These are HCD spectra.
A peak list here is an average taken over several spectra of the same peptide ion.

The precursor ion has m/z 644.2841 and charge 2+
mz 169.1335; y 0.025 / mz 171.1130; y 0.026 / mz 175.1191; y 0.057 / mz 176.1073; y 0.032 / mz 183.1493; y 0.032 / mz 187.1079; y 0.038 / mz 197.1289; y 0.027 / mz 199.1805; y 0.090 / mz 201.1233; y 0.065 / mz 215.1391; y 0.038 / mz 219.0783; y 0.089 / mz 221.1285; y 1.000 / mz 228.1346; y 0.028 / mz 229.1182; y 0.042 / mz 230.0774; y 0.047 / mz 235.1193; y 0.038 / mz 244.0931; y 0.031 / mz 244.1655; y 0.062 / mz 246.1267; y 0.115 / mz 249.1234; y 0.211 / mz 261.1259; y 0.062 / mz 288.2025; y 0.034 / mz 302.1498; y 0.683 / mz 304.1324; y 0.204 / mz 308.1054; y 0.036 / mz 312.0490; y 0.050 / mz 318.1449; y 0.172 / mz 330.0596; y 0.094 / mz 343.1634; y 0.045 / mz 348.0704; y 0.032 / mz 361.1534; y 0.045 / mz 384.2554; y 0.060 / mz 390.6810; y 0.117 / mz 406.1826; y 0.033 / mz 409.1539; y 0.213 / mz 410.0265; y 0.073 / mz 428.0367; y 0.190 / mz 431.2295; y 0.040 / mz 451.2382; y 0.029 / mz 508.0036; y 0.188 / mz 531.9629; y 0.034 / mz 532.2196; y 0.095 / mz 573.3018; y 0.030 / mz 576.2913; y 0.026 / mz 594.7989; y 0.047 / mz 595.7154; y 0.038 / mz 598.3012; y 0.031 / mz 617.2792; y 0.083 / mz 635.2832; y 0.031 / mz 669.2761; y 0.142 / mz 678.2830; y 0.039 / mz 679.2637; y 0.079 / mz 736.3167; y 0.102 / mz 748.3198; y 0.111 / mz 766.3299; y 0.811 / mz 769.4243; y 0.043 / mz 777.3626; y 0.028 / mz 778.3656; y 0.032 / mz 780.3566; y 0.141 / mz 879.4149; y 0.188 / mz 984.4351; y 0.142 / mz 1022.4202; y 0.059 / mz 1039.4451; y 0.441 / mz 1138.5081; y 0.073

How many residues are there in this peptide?
Length: 13 residues.

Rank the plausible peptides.
TFC[Carbamidomethyl]IPHGGGGPGM (prob. 99%)

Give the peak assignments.
a2 221.1285; int(PH) 235.1193; b2 249.1234; y3 304.1324; int(FC[Carbamidomethyl]) 308.1054; y4 361.1534; int(PHGGG) 406.1826; b3 409.1539; y7 532.2196; parent-H2O++ 635.2832; y8 669.2761; y9 766.3299; y10 879.4149; b10 984.4351; y11 1039.4451; b12 1138.5081

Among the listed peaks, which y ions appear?
y3, y4, y7, y8, y9, y10 and y11.